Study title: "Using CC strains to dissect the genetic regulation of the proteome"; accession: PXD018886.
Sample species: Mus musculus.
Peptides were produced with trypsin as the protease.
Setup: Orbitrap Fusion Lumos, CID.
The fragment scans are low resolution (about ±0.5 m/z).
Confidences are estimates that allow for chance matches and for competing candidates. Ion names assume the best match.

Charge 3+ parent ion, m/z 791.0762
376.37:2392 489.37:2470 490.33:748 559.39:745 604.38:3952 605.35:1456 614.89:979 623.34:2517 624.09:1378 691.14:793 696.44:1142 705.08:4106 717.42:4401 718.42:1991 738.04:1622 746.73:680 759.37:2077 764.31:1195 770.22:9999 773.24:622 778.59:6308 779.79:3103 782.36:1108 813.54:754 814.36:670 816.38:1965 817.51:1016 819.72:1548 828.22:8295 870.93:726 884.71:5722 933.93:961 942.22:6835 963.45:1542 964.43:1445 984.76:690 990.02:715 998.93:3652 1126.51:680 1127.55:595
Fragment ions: b12++ 828.22, b14++ 942.22, b11++ 778.59, b13++ 884.71, y4 717.42, b10++ 705.08, y3 604.38, b15++ 998.93, b9++ 623.34, y2 489.37, y1 376.37, y4 isotope 718.42, y5 816.38, y6 963.45, y3 isotope 605.35, y5 isotope 817.51, y2 isotope 490.33, b8++ 559.39, y7 1126.51, y7 isotope 1127.55
Sequences that fit:
- [TMT6plex]-HNSGTYNNQYM[Oxidation]VLDLK[TMT6plex] [0.99]
Molecular formula: C98[13C]8H165N25[15N]2O32S | Calculated mass: 2370.2044 Da | Bond coverage: 8 of 15 | Source protein: Phospholipase B-like 1 (Plbd1, Q8VCI0) | Location: 347-362 | Observed mass: 2370.207 Da | Order taken from the database: H1-N8